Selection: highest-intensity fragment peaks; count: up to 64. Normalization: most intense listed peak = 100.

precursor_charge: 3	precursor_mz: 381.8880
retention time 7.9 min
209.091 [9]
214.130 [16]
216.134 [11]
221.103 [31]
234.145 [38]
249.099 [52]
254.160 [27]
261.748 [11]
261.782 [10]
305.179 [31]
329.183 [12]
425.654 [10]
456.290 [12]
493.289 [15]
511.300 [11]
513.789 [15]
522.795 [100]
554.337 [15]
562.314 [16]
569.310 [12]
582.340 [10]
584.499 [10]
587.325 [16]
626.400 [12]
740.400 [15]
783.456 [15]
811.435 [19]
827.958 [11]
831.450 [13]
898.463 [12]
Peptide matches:
1. VGRPTASK(+42.01)ASK (99%)
Modifications: acetylation on K8
Theoretical neutral mass: 1142.6408 Da
Mass error: +1.2 ppm
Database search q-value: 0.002
Taxon: Homo sapiens
Measured neutral mass: 1142.642 Da
Stretches of unproven order: G2-R3, P4-T5, S7-K8, S10-K11
Marked peaks:
209.091 [9] (?)
214.130 [16] (internal GR)
216.134 [11] (y2-H2O)
221.103 [31] (?)
234.145 [38] (y2)
249.099 [52] (?)
254.160 [27] (internal RP)
261.748 [11] (?)
261.782 [10] (?)
305.179 [31] (y3)
329.183 [12] (internal ASK(+42.01))
425.654 [10] (?)
456.290 [12] (?)
493.289 [15] (b5-H2O)
511.300 [11] (b5)
513.789 [15] (y10-H2O(2+))
522.795 [100] (y10(2+))
554.337 [15] (a6)
562.314 [16] (y5)
569.310 [12] (?)
582.340 [10] (b6)
584.499 [10] (?)
587.325 [16] (?)
626.400 [12] (?)
740.400 [15] (?)
783.456 [15] (?)
811.435 [19] (?)
827.958 [11] (?)
831.450 [13] (y8)
898.463 [12] (?)

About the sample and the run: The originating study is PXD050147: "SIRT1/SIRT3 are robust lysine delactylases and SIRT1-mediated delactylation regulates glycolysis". Source species: Homo sapiens. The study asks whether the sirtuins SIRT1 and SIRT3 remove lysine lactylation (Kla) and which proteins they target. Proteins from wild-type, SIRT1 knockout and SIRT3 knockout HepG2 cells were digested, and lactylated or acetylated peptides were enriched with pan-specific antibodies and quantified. Conditions of this sample: strain: HepG2; material: cells; health: hepatoblastoma; genotype: wild type; extract: lysine acetylation peptide enrichment (pan anti-Kac). Proteolytic enzyme: trypsin. MS/MS on Q Exactive HF, fragmentation by HCD.